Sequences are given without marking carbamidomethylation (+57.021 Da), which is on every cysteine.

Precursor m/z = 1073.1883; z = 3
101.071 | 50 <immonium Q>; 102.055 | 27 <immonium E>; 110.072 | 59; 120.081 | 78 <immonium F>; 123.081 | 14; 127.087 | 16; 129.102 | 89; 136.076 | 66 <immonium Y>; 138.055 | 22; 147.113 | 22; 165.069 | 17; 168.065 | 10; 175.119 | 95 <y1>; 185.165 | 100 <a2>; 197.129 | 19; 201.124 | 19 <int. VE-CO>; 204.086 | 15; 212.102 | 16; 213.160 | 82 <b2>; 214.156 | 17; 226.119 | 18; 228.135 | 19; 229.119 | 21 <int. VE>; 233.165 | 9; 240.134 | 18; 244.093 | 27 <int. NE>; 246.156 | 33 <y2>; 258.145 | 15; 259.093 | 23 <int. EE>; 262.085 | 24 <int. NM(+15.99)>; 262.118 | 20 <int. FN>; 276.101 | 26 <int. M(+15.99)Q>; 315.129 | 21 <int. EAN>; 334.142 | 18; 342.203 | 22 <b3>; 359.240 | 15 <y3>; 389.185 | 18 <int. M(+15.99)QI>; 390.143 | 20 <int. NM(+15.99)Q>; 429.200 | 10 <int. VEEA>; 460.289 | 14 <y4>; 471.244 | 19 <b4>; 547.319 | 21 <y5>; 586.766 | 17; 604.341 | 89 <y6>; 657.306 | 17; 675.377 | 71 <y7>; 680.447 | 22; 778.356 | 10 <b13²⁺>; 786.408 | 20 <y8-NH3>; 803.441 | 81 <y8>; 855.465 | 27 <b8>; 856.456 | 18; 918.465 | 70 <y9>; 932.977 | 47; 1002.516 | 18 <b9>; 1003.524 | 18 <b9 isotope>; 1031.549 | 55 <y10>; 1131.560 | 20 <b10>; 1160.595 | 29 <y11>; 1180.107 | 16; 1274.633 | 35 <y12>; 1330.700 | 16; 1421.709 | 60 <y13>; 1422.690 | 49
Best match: IVEEANKAFEYNM(+15.99)QIFNELDQAGSTLAR (near certain, 99%)
Theoretical neutral mass: 3216.5397 Da
Precursor mass error: +1.0 ppm
Intensity explained: 70%
Protein match: Heme oxygenase 2 (HMOX2, P30519)
Precursor neutral mass: 3216.543 Da
Order not fixed by the main ion series: I1-V2, A5-A8, Y11-M13, Q14-I15

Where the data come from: Species sampled: Homo sapiens. The study compares the proteins secreted by human tracheal/bronchial epithelial cells (hBEC) and small airway epithelial cells (hSAEC), with and without RSV infection. It profiles both culture supernatants and isolated exosomes. A workflow set up in telomerase-immortalized cells was then applied to three independently derived primary cultures. The digestion used trypsin. Dissociation method: HCD.